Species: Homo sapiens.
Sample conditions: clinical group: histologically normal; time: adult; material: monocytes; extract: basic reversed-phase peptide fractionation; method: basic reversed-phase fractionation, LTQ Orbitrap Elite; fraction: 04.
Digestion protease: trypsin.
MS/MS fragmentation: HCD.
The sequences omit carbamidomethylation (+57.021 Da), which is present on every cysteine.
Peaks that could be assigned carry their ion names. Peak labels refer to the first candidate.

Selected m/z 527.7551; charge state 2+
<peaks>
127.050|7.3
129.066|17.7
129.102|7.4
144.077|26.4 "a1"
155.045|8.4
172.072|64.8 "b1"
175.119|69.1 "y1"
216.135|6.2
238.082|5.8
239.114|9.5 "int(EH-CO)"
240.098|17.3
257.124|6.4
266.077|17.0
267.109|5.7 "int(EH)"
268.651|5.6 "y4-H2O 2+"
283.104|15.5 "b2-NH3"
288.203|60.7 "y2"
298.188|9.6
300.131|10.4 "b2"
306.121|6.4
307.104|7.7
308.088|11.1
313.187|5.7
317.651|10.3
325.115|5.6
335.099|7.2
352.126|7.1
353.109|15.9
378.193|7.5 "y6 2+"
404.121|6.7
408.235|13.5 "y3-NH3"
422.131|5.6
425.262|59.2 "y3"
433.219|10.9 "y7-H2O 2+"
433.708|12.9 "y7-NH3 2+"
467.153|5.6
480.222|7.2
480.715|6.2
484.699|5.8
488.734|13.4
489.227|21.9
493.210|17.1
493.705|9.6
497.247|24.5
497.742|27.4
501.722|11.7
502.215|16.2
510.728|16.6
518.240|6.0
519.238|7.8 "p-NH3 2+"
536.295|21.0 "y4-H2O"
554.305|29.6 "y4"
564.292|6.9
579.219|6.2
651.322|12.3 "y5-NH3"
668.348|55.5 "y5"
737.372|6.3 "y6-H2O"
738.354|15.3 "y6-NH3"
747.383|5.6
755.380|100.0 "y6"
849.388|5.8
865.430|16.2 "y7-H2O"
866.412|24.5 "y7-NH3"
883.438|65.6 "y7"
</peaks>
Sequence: (+43.01)-QQSNEHLR - 99%
Elemental formula: C41H67N17O16
Calculated monoisotopic mass: 1053.4952 Da
Mass error: +0.5 ppm
Source protein: Alpha-actinin-4 (ACTN4, O43707)
Taxon: Homo sapiens
Neutral mass: 1053.496 Da